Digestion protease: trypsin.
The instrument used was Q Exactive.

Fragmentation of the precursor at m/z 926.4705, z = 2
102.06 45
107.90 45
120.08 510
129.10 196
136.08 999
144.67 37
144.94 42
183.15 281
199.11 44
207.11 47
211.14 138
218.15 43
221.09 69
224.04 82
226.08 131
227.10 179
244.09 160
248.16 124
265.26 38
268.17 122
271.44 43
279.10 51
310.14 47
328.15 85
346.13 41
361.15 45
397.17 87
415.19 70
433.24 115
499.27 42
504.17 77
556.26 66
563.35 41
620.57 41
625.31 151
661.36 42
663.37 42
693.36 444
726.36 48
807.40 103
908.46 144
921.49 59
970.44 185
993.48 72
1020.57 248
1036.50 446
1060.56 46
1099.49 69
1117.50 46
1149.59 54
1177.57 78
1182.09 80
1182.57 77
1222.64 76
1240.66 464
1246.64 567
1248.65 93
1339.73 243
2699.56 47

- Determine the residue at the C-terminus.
  Lysine, symbol K.

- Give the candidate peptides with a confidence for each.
  ITEDFPLGATNPYGQTK 90%

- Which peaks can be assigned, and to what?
  immonium E 102.06 | immonium F 120.08 | y1-H2O+ 129.10 | immonium Y 136.08 | PL-CO internal 183.15 | PL internal 211.14 | YG internal 221.09 | y2+ 248.16 | PLG internal 268.17 | TED internal 346.13 | y4+ 433.24 | y6+ 693.36 | y7+ 807.40 | y8+ 908.46 | y10+ 1036.50 | y11+ 1149.59 | y12+ 1246.64

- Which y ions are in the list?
  y2, y4, y6, y7, y8, y10, y11 and y12.

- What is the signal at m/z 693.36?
  m/z 693.36 represents y6+, namely the last 6 residues (PYGQTK), charge 1+.